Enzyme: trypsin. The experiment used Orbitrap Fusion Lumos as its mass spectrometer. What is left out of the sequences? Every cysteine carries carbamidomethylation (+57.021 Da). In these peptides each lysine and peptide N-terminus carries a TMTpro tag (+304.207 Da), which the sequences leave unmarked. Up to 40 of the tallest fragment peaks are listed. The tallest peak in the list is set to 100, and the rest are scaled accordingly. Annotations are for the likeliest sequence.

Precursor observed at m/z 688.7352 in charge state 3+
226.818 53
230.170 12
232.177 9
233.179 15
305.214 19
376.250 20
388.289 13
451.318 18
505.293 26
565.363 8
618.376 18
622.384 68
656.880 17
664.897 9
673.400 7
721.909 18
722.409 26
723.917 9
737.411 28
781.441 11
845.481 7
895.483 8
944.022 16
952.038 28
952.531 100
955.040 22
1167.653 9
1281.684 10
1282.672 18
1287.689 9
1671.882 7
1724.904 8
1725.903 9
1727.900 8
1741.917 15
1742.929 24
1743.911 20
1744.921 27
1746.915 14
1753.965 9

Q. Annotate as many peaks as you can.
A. y1 (451.318), y2 (565.363), y3 (622.384), y4 (737.411), y7^2 (723.917), b1 (376.250), b2 (505.293), b3 (618.376), b4 (781.441), b5 (895.483), b7^2 (721.909), tag ion (305.214), b7^2 iso1 (722.409)

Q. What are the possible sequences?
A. AEIYNKDGNK 0.99

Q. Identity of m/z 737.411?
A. m/z 737.411 is labelled y4, which refers to the last 4 residues (DGNK), charge 1+.